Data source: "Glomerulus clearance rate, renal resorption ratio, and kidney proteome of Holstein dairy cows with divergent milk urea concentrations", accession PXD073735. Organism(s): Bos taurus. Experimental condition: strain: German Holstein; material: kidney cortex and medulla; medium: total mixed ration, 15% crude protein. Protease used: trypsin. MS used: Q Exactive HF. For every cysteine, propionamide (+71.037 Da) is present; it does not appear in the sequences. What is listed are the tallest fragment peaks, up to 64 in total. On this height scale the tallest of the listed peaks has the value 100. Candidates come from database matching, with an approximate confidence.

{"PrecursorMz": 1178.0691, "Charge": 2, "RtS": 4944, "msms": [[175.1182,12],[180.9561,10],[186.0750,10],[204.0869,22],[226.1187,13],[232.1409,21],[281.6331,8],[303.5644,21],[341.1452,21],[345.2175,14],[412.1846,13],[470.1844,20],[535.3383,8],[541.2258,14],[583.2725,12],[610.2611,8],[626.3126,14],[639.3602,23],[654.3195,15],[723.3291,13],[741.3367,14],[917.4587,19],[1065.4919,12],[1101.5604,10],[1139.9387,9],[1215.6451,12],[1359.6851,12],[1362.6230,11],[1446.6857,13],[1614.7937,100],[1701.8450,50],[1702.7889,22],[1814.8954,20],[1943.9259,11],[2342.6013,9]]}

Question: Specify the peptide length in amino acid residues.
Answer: A total of 22 residues.

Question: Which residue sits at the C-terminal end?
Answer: Arginine, i.e. R.

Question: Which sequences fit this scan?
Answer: APQDELSPASSGNAIYDFFIGR, very strong

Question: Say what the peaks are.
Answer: 175.1182: y1 | 226.1187: internal PQ | 232.1409: y2 | 341.1452: internal PQD | 412.1846: b4 | 541.2258: b5 | 583.2725: internal PQDEL | 626.3126: a6 | 639.3602: y5 | 654.3195: b6 | 723.3291: b7-H2O | 741.3367: b7 | 917.4587: y7 | 1065.4919: b11-H2O | 1101.5604: y9 | 1359.6851: y12 | 1446.6857: y13 | 1614.7937: y15 | 1701.8450: y16 | 1814.8954: y17 | 1943.9259: y18